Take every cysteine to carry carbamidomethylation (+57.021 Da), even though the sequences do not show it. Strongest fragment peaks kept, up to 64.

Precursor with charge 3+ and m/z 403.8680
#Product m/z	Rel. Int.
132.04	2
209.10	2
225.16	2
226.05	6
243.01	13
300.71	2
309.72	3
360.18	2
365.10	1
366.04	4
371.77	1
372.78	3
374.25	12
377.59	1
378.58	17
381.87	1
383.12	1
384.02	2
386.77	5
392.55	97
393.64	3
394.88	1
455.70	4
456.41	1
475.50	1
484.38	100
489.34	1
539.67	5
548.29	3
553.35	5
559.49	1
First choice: NQGYEEVSKR (0.99)
Mods: none | Theoretical neutral mass: 1208.5786 Da | Error: +3.0 ppm | Explained intensity: 47% | Backbone bonds with an ion: 5 of 9 | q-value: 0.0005 | Protein's organism: Trichococcus patagoniensis | Neutral mass: 1208.582 Da | Residues the ladder does not order: E6-R10
Assigned peaks: 309.72 -> y5(2+), 374.25 -> y6(2+) +E, 455.70 -> y7(2+) +Y, 484.38 -> y8(2+) +G, 548.29 -> y9(2+) +Q, 243.01 -> b2 +NQ, 226.05 -> b2-NH3

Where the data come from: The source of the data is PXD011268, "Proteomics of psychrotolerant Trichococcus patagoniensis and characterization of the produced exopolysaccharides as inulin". Sample from Trichococcus patagoniensis. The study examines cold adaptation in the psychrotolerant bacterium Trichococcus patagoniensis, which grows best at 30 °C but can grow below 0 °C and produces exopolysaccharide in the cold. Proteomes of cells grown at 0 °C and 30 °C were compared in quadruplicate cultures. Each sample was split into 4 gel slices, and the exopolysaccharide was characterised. Experimental condition: strain: DSM 18806T; material: cells; treatment: growth at 30 °C; extract: French press lysate, in-gel tryptic digest; fraction: gel slice c. The digestion used trypsin. Spectra were acquired by CID fragmentation; the instrument was LTQ Orbitrap. Fragment tolerance: 0.5 m/z.